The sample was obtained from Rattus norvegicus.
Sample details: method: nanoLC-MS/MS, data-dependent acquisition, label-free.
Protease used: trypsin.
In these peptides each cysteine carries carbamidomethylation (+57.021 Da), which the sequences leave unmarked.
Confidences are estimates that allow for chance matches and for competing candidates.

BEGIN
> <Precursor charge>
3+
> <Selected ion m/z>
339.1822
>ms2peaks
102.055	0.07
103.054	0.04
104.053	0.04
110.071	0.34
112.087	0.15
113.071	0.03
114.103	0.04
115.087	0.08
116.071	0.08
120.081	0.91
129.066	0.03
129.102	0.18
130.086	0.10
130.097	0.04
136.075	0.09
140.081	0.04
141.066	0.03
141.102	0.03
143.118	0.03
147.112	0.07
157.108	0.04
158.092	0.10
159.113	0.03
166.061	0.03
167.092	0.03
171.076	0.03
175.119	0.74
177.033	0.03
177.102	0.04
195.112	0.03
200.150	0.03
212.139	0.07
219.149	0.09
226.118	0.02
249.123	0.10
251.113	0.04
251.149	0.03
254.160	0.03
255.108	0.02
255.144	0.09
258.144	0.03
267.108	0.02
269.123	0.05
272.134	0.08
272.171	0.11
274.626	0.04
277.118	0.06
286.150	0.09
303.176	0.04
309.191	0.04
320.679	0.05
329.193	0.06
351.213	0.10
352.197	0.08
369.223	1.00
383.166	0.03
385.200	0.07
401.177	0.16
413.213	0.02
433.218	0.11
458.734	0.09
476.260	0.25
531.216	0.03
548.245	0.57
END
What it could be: {"VFERDPPR": "99%"}
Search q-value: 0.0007
Source protein: Similar to Vanin-3 (Predicted) (Vnn3, A6JUN4)
Residues: 484-491
Protein's organism: Rattus norvegicus
Peaks accounted for:
369.223 → y3
120.081 → Imm-F
175.119 → y1
548.245 → internal FERD
401.177 → internal ERD
112.087 → Imm-R-NH3
272.171 → y2
433.218 → internal FER
249.123 → internal FE-CO
351.213 → y3-H2O
158.092 → y1-NH3
255.144 → y2-NH3
458.734 → y7^2+
219.149 → a2
286.150 → internal ER
352.197 → y3-NH3
272.134 → internal RD
102.055 → Imm-E
385.200 → y6^2+
277.118 → internal FE
320.679 → y5^2+
157.108 → y1-H2O
195.112 → internal PP
254.160 → y2-H2O
383.166 → internal ERD-H2O